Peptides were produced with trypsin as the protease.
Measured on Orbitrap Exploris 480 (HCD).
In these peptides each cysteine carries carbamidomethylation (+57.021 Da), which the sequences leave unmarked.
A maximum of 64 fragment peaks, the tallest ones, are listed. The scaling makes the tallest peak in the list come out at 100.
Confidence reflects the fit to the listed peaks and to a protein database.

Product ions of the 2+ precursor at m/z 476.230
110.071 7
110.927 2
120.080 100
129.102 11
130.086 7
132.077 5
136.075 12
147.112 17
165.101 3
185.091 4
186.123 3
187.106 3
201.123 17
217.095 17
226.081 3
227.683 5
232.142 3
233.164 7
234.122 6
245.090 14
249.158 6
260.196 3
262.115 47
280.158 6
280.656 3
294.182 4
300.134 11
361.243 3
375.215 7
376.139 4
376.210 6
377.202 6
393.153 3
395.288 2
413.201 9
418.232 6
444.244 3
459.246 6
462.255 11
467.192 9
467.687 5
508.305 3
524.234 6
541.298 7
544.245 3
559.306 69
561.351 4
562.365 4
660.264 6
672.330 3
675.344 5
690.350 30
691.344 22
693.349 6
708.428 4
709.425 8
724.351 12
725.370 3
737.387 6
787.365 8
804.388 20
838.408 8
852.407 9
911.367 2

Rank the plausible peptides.
FNMPSLDK
ID confidence: 0.99
Other contenders: none close

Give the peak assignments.
* 147.112 = y1 +K
* 462.255 = y4 +SLD
* 559.306 = y5 +P
* 280.158 = y5 2+
* 690.350 = y6 +M
* 804.388 = y7 +N
* 262.115 = b2 +FN
* 393.153 = b3 +M
* 129.102 = y1-H2O
* 130.086 = y1-NH3
* 444.244 = y4-H2O
* 541.298 = y5-H2O
* 787.365 = y7-NH3
* 245.090 = b2-NH3
* 376.139 = b3-NH3
* 234.122 = a2
* 185.091 = internal PS
* 201.123 = internal SL
* 413.201 = internal PSLD
* 120.080 = immonium F

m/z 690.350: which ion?
m/z 690.350 corresponds to y6, i.e. the last 6 residues (MPSLDK), charge 1+.

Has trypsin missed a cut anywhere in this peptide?
There are none.